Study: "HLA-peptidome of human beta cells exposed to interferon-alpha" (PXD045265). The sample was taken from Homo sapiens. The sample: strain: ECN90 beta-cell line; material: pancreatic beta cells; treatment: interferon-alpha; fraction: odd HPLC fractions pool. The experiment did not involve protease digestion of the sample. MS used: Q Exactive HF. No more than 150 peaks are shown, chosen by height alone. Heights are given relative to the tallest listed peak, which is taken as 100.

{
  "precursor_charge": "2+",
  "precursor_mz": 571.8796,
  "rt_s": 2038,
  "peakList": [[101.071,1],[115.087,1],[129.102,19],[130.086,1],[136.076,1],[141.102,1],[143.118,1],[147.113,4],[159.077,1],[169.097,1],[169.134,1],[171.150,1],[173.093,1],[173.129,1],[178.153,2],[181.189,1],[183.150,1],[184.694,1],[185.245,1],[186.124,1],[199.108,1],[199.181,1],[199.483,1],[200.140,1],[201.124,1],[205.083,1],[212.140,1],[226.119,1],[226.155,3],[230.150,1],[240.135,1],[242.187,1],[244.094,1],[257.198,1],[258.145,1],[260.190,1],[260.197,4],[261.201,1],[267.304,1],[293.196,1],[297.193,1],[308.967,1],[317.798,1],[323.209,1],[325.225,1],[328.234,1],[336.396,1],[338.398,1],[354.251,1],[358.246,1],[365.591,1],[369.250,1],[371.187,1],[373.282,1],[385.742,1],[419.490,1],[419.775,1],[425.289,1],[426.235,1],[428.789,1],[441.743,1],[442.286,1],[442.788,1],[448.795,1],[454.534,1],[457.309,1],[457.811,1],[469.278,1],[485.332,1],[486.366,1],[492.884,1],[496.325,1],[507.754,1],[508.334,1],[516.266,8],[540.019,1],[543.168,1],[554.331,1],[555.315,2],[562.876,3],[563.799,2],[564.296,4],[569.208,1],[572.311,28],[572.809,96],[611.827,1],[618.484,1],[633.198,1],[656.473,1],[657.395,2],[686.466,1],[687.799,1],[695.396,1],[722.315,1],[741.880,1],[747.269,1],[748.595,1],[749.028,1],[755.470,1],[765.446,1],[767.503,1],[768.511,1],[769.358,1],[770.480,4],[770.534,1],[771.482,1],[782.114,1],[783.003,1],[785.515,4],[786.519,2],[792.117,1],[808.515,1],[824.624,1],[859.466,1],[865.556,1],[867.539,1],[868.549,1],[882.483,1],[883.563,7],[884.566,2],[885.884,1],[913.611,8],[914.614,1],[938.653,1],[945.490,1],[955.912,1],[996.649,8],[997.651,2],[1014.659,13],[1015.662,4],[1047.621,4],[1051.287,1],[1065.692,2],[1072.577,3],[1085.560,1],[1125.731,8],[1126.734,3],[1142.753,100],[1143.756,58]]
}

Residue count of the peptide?
A total of 10 residues.

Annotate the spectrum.
147.113 -> y1 +K, 260.197 -> y2 +L, 373.282 -> y3 +L, 486.366 -> y4 +L, 656.473 -> y6 +AV, 785.515 -> y7 +E, 913.611 -> y8 +K, 457.309 -> y8++, 1014.659 -> y9 +T, 230.150 -> b2 +KT, 358.246 -> b3 +K, 657.395 -> b6 +EAV, 770.480 -> b7 +L, 385.742 -> b7++, 883.563 -> b8 +L, 442.286 -> b8++, 996.649 -> b9 +L, 129.102 -> y1-H2O, 130.086 -> y1-NH3, 242.187 -> y2-H2O, 767.503 -> y7-H2O, 448.795 -> y8-NH3++, 212.140 -> b2-H2O, 469.278 -> b4-H2O, 865.556 -> b8-H2O, 562.876 -> parent-H2O++, 1142.753 -> parent, 261.201 -> y2 13C, 768.511 -> y7-H2O 13C, 771.482 -> b7 13C, 786.519 -> y7 13C, 884.566 -> b8 13C, 914.614 -> y8 13C, 997.651 -> b9 13C, 1015.662 -> y9 13C, 1143.756 -> parent 13C

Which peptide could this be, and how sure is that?
KTKEAVLLLK
Confidence: high

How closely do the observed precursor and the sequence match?
Calc. m/z 571.8790, error +1.1 ppm.

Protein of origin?
Large ribosomal subunit protein uL4 (RPL4, P36578), residues 163 to 172.